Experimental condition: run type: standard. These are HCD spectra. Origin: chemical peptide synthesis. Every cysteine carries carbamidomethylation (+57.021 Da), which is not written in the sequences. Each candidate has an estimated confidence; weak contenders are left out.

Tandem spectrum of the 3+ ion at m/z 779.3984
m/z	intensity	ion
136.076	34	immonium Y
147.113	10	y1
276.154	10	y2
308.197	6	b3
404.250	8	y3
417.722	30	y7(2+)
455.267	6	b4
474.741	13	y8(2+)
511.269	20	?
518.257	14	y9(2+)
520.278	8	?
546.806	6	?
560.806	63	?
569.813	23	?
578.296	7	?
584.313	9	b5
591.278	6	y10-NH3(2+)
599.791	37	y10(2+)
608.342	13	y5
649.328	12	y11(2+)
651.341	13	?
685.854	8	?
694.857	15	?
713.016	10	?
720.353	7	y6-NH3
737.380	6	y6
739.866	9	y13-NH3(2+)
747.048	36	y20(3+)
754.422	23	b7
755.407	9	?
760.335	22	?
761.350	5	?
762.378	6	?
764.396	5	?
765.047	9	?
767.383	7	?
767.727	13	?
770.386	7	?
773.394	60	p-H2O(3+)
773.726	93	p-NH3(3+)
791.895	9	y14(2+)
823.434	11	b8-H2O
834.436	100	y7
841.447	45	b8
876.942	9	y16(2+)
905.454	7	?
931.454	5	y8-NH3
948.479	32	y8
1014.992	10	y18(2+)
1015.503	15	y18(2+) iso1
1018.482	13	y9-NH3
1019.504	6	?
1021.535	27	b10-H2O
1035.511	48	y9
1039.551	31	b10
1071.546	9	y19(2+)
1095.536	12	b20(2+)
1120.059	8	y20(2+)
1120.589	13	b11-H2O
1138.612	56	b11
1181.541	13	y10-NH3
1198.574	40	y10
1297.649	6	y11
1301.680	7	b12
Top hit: PPIFEGLSPTVYSNPEGFKEK (0.99)
PTMs: none
Chemical formula: C109H162N24O33
Theoretical neutral mass: 2335.1736 Da
Precursor mass error: -0.1 ppm
Matched intensity: 78%
Precursor neutral mass: 2335.173 Da
Stretches of unproven order: G6-L7, P9-T10, G17-F18